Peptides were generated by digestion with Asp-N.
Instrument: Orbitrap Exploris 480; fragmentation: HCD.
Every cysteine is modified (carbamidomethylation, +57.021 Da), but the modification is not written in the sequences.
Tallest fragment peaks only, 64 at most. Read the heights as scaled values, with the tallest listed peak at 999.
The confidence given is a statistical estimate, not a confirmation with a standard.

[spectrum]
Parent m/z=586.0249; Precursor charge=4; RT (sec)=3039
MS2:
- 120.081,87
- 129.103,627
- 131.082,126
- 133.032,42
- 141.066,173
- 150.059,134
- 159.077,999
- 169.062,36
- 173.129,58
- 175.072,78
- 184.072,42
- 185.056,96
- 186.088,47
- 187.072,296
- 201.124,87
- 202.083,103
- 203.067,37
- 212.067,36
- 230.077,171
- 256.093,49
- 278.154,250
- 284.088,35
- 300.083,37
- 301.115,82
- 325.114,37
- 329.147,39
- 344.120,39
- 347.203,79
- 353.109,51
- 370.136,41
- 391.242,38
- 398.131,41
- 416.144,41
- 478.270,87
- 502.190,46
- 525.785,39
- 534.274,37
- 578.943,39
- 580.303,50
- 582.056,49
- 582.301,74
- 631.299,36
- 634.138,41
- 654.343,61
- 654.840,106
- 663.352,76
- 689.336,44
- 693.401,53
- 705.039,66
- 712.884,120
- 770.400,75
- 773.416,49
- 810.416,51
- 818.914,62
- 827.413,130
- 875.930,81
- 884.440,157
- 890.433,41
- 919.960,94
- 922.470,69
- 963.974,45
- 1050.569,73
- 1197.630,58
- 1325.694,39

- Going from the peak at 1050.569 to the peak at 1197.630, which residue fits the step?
  Subtraction gives 147.061, which matches the residue mass of phenylalanine (F) (147.068).

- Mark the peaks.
  150.059 y1; 278.154 y2; 391.242 y3; 478.270 y4; 693.401 y6; 347.203 y6++; 922.470 y8; 1050.569 y9; 525.785 y9++; 1197.630 y10; 1325.694 y11; 663.352 y11++; 712.884 y12++; 770.400 y13++; 827.413 y14++; 884.440 y15++; 919.960 y16++; 187.072 b2; 301.115 b3; 416.144 b4; 654.343 y11-H2O++; 654.840 y11-NH3++; 818.914 y14-NH3++; 875.930 y15-NH3++; 169.062 b2-H2O; 284.088 b3-NH3; 398.131 b4-H2O; 159.077 a2; 173.129 int(SI-CO); 175.072 int(DS-CO); 185.056 int(DS-H2O); 186.088 int(AN); 201.124 int(SI); 202.083 int(ND-CO); 203.067 int(DS); 230.077 int(ND); 329.147 int(NDV); 344.120 int(NND); 120.081 immonium F

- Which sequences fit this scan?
  DANDSANNDVQFKNDSKSIKM
Probability correct: 99%

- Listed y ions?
  y1, y2, y3, y4, y6, y8, y9, y10, y11, y12, y13, y14, y15 and y16.

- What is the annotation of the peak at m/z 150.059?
  The peak at m/z 150.059 is the ion y1, which here means the last residue (M), charge 1+.

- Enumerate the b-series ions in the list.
  b2, b3 and b4.